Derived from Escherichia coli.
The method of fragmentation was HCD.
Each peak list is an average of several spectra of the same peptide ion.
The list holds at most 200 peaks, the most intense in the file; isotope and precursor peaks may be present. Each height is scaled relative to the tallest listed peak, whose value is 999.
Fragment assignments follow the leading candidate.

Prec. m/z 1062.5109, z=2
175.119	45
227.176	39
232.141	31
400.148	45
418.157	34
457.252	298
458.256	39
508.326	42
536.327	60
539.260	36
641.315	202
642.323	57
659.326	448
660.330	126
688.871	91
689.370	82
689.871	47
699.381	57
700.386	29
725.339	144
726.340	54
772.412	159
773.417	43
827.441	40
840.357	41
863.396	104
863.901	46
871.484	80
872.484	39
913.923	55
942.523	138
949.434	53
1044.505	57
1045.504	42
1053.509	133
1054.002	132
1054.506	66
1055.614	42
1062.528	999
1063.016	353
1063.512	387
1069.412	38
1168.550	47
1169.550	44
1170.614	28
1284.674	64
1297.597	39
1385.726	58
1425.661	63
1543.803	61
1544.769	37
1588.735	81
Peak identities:
y1 175.119
b2 227.176
a5 508.326
b5 536.327
y4 539.260
b6 699.381
b6 iso1 700.386
y5 725.339
y5 iso1 726.340
b7 827.441
y6 840.357
y13(2+) 863.396
y13(2+) iso1 863.901
y14(2+) 913.923
y15(2+) 949.434
prec-H2O(2+) 1053.509
prec-H2O(2+) iso1 1054.002
prec-H2O(2+) iso2 1054.506
prec(2+) 1062.528
prec(2+) iso1 1063.016
prec(2+) iso2 1063.512
b11 1284.674
y10 1297.597
y11 1425.661
y12 1588.735
Possible peptides:
  LLATHYQQTN(deam)LDWYNSR - 0.95
Modifications: deamidation on N10
Chemical formula: C95H138N26O30
Protein match: LPS-assembly protein LptD (lptD, P31554)
Residues the ladder does not order: Q8-L11, Y14-S16